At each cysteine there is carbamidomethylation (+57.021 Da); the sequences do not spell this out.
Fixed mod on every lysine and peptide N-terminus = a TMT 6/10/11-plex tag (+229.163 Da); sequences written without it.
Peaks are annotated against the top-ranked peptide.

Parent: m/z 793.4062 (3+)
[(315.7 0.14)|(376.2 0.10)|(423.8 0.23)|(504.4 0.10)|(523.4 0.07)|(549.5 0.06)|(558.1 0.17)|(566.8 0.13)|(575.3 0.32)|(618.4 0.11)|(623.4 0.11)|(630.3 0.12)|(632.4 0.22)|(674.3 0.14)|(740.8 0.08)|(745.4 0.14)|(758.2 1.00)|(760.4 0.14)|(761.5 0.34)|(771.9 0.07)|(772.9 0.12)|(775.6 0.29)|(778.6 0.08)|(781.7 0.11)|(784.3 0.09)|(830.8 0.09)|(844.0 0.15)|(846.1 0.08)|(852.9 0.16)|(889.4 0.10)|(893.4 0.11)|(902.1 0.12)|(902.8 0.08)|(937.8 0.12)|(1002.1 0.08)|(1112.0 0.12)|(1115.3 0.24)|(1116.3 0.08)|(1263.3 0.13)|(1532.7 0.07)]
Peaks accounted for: b3(2+) = 315.7, y1 = 376.2, b5(2+) = 423.8, y2 = 504.4, b7(2+) = 523.4, b8(2+) = 566.8, y3 = 575.3, b9-H2O(2+) = 623.4, b3 = 630.3, b9(2+) = 632.4, y4 = 674.3, b11(2+) = 745.4, y5 = 775.6, b13-H2O(2+) = 844.0, b5 = 846.1, b13(2+) = 852.9, y6 = 889.4, b14-H2O(2+) = 893.4, b14(2+) = 902.8, b15(2+) = 937.8, b16(2+) = 1002.1, y8 or b8-NH3 = 1115.3, b9 = 1263.3, y12 = 1532.7
What it could be:
1. ERN[Deamidated]TDQASMPENTVAQK 0.90
Modified residues: deamidation on N3
Monoisotopic mass: 2377.1949 Da
Precursor error: +0.8 ppm
Matched intensity: 55%
Bonds covered: 11 of 16
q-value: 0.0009
Protein: Myosin-10 (MYH10, P35580)
Location: 364-380
Taxon: Homo sapiens
Measured neutral mass: 2377.197 Da
Residues the ladder does not order: E1-N3, T4-D5, Q6-A7, P10-E11

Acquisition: The sample was sourced from Homo sapiens. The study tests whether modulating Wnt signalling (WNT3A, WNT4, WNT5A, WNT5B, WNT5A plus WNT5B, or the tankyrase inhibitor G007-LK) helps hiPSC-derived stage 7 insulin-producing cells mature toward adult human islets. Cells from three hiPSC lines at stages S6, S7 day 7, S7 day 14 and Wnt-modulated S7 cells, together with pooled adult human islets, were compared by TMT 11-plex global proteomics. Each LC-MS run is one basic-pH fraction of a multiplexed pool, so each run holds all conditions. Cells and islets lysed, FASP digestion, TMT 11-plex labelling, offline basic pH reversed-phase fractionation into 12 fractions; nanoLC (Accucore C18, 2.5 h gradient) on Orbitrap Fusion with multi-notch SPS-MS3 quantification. Experimental condition: run type: fraction series; material: hiPSC-derived pancreatic endocrine cells and adult pancreatic islets (mixed in TMT pool); extract: basic pH reversed-phase peptide fraction. Protease used: trypsin. Setup: Orbitrap Fusion, CID. Fragment masses are of low resolution, good to about 0.5 m/z.